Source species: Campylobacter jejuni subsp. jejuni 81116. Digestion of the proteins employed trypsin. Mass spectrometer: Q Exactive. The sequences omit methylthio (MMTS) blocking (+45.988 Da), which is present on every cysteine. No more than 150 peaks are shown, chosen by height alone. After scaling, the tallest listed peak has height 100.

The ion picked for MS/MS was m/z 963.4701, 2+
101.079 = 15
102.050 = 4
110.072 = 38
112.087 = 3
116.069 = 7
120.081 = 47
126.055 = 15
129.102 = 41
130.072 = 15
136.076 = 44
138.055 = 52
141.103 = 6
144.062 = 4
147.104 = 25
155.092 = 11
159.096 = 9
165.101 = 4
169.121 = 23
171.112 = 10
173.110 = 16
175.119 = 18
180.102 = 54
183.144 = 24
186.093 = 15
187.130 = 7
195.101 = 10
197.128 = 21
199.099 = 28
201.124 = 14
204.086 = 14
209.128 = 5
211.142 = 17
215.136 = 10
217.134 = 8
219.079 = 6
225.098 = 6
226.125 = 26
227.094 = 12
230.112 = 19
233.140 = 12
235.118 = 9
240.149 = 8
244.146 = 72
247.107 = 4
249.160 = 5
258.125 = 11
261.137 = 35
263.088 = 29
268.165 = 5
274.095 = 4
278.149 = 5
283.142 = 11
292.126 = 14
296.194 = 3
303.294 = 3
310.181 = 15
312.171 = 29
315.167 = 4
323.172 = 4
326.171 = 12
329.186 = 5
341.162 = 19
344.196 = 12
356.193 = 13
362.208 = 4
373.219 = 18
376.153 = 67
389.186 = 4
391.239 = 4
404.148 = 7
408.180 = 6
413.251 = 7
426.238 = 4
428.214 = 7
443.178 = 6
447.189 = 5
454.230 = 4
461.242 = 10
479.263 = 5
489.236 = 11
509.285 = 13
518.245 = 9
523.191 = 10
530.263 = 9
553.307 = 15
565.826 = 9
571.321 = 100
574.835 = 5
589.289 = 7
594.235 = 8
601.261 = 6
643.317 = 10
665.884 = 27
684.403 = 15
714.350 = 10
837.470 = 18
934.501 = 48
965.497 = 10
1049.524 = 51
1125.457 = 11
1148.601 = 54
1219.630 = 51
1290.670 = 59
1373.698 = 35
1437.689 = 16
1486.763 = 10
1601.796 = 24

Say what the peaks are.
112.09 (Imm-R-17), 136.08 (Imm-Y), 175.12 (y1), 197.13 (b2-64), 356.19 (y3-17), 373.22 (y3), 376.15 (b3), 389.19 (M[+15.9949]AAV internal), 447.19 (DLM[+15.9949]A internal), 461.24 (a4), 489.24 (b4), 523.19 (M[+15.9949]DLM[+15.9949] internal), 553.31 (y5-18), 571.32 (y5), 684.40 (y6), 714.35 (b7-64), 934.50 (y8), 1049.52 (y9), 1148.60 (y10), 1219.63 (y11), 1290.67 (y12), 1373.70 (y13-64)

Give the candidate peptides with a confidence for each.
IM[+15.9949]DLM[+15.9949]AAVDSYIPTPTR - near certain, 99%